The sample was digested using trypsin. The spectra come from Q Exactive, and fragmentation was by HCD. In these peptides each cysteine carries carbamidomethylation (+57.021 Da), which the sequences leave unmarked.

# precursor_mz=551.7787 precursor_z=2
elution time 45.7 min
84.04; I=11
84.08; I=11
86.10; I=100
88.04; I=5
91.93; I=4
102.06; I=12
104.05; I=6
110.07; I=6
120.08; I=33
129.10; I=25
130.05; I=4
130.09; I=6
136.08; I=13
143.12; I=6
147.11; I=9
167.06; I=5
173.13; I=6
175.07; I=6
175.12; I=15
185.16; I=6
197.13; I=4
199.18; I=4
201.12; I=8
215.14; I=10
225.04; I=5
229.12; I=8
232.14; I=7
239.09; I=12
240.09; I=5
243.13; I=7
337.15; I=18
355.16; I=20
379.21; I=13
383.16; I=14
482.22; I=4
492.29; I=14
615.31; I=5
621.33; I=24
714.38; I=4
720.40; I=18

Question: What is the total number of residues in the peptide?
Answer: It contains 10 residues.

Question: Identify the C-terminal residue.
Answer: Arginine (R).

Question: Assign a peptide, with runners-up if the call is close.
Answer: [-17.0265]-QDGVVEIFGR (0.99)

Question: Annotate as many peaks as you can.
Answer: 175.12 y1 | 232.14 y2 | 379.21 y3 | 492.29 y4 | 621.33 y5 | 720.40 y6 | 383.16 b4 | 482.22 b5 | 84.04 a1 | 355.16 a4 | 201.12 VE-CO internal | 215.14 EI-CO internal | 229.12 VE internal | 243.13 EI internal | 86.10 imm(L/I) | 88.04 imm(D) | 102.06 imm(E) | 120.08 imm(F)